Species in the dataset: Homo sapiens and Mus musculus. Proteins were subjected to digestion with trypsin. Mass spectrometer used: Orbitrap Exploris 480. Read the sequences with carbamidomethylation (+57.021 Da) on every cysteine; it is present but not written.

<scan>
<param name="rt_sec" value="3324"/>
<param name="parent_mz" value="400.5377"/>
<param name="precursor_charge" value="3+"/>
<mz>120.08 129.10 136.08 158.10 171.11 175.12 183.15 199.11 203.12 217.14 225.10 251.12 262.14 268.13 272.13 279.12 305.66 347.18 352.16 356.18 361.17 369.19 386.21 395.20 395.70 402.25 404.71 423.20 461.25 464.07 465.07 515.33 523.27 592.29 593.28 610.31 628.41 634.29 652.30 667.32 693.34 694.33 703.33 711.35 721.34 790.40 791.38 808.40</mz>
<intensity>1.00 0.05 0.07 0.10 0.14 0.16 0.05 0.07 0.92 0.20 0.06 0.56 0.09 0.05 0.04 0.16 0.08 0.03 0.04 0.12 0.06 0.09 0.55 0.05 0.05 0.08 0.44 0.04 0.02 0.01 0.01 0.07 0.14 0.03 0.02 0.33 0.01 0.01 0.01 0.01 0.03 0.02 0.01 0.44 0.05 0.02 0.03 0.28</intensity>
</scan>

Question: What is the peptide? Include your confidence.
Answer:
#1 FMLPTSHPNR: 99%

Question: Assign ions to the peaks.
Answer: immonium F at 120.08, PT-CO internal at 171.11, y1 at 175.12, PT internal at 199.11, SH internal at 225.10, a2 at 251.12, y4++ at 262.14, y2-NH3 at 272.13, b2 at 279.12, y5++ at 305.66, y6-H2O++ at 347.18, y6++ at 356.18, y3-NH3 at 369.19, y3 at 386.21, y7-H2O++ at 395.70, y7++ at 404.71, PTSH internal at 423.20, y8++ at 461.25, y4 at 523.27, y5-H2O at 592.29, y5-NH3 at 593.28, y5 at 610.31, PTSHPN internal at 634.29, y6-H2O at 693.34, y6-NH3 at 694.33, y6 at 711.35, y7-H2O at 790.40, y7-NH3 at 791.38, y7 at 808.40

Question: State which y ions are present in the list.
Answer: y1, y3, y4, y5, y6, y7 and y8.

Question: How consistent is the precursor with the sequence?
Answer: Referenced to the computed m/z of 400.5378, the error is -0.4 ppm.